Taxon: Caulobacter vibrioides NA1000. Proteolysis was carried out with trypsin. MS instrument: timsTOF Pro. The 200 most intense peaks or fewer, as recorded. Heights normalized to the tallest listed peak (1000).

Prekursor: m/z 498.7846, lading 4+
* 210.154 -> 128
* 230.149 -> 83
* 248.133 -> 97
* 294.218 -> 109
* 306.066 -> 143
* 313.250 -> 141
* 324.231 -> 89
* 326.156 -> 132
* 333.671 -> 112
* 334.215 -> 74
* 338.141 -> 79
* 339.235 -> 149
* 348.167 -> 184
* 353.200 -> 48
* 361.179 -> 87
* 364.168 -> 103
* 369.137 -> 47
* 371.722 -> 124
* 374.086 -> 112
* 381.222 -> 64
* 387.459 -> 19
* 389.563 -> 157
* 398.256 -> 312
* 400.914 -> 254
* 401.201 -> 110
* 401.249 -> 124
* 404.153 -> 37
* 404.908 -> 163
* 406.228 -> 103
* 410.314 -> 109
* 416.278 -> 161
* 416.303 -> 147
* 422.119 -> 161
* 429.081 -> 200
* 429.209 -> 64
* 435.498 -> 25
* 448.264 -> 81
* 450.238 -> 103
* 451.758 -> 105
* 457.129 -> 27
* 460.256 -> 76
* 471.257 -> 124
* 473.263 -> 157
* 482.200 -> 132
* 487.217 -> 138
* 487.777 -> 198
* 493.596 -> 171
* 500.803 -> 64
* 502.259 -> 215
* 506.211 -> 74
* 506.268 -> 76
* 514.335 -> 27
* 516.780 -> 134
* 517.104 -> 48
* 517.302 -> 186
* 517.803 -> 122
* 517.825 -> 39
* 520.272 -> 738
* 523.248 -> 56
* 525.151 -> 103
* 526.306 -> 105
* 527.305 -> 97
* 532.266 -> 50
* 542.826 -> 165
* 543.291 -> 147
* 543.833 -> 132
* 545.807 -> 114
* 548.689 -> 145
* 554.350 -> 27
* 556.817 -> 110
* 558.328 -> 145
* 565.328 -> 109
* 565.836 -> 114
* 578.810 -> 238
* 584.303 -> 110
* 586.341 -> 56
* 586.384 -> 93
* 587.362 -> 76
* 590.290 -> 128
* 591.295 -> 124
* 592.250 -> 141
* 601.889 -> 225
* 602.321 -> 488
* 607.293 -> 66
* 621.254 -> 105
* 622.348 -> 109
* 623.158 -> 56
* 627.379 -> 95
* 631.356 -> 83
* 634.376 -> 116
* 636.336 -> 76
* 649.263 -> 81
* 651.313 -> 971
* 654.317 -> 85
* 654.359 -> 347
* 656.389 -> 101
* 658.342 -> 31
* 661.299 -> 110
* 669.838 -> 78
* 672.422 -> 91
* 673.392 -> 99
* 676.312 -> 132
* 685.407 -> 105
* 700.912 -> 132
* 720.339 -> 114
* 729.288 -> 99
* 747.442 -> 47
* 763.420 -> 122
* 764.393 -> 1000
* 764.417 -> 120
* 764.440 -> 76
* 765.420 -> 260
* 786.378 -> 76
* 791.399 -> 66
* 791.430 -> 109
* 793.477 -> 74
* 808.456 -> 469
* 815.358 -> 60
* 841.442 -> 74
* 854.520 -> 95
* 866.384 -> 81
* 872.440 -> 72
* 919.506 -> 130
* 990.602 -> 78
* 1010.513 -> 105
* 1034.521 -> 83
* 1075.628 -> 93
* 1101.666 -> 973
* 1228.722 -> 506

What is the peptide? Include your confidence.
1. RLQQAGHKPIVLMGGGTTK (99%)

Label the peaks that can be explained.
406.228 y4; 520.272 y6; 651.313 y7; 326.156 y7²⁺; 764.393 y8; 398.256 b3; 526.306 b4; 654.359 b6; 791.430 b7; 919.506 b8; 460.256 b8²⁺; 565.328 b10²⁺; 1228.722 b11; 230.149 y2-H2O; 502.259 y6-H2O; 381.222 b3-NH3; 451.758 b8-NH3²⁺; 556.817 b10-NH3²⁺; 339.235 internal KPI

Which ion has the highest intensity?
Identity of m/z 764.393: y8 - the last 8 residues (LMGGGTTK), charge 1+.